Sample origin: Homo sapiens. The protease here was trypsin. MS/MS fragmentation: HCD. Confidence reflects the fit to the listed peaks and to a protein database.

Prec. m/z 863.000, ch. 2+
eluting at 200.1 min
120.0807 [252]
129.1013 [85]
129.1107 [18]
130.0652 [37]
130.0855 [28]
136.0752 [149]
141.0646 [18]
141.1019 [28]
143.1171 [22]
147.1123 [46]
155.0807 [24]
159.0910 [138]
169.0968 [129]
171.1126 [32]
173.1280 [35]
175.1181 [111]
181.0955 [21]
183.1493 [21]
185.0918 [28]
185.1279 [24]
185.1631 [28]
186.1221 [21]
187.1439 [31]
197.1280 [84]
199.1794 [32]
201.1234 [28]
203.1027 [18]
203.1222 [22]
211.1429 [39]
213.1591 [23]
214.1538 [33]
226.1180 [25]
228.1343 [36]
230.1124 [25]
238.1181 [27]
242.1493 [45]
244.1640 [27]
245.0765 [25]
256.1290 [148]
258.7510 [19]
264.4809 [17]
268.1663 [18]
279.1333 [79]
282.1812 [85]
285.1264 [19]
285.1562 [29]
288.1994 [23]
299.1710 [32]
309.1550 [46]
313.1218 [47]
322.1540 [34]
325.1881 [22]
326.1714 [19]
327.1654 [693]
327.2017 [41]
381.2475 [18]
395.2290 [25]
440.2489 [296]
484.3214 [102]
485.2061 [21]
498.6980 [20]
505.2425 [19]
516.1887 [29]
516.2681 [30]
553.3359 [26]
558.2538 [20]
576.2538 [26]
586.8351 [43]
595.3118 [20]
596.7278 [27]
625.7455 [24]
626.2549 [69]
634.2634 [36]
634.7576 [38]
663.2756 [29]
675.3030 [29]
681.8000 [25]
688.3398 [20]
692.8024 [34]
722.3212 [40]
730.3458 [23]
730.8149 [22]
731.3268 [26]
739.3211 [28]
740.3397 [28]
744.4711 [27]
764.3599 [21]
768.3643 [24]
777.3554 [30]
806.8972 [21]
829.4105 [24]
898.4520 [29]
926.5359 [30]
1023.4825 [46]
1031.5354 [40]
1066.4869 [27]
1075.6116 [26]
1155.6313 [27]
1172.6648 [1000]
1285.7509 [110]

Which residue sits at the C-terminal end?
Arginine, written R.

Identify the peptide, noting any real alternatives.
[Acetyl]-VNALLPTETFIPVIR (prob. 0.99)

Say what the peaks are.
* 120.0807 = F immonium
* 175.1181 = y1
* 183.1493 = int LP-CO
* 185.1279 = int AL
* 185.1631 = int VI-CO
* 197.1280 = int PV
* 211.1429 = int LP
* 213.1591 = int VI
* 228.1343 = a2
* 238.1181 = b2-H2O
* 256.1290 = b2
* 288.1994 = y2
* 299.1710 = a3
* 309.1550 = b3-H2O
* 327.1654 = b3
* 440.2489 = b4
* 484.3214 = y4
* 553.3359 = b5
* 586.8351 = y10++
* 744.4711 = y6
* 1075.6116 = y9
* 1155.6313 = y10-NH3
* 1172.6648 = y10
* 1285.7509 = y11

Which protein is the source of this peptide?
HEAT repeat-containing protein 1 (HEATR1, Q9H583), residues 1591 to 1605.